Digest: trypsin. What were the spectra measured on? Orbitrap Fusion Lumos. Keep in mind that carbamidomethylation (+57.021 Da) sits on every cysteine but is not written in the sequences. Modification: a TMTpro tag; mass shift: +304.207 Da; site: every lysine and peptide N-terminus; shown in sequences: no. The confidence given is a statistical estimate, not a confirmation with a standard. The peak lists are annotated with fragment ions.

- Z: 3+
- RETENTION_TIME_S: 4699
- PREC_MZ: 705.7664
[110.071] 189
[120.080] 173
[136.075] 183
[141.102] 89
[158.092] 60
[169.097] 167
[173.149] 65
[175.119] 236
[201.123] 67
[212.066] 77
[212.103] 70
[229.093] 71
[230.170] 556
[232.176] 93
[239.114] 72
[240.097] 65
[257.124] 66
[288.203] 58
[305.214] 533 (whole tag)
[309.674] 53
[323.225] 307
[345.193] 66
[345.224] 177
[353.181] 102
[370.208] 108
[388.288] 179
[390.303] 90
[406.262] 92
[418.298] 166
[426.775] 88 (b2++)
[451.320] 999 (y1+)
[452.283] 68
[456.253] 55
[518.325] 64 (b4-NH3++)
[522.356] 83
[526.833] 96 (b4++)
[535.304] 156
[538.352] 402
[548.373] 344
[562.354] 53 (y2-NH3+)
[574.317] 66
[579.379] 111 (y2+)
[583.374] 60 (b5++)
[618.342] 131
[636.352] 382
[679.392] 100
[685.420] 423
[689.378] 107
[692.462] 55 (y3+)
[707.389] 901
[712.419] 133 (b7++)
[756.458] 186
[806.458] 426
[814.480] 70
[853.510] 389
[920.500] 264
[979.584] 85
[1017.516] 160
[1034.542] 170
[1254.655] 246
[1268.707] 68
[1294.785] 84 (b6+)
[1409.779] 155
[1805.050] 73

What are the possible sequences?
KDLSLEEIQK, 0.99

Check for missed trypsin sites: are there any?
1 (after K1).

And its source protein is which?
Stathmin (Stmn1, P54227), residues 43 to 52; the same sequence is also encoded elsewhere (other genes: 1).

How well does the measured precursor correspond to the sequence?
The calculated m/z comes out at 705.7662, for an error of +0.2 ppm.

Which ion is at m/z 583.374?
The ion b5++ accounts for m/z 583.374: the first 5 residues (KDLSL), charge 2+.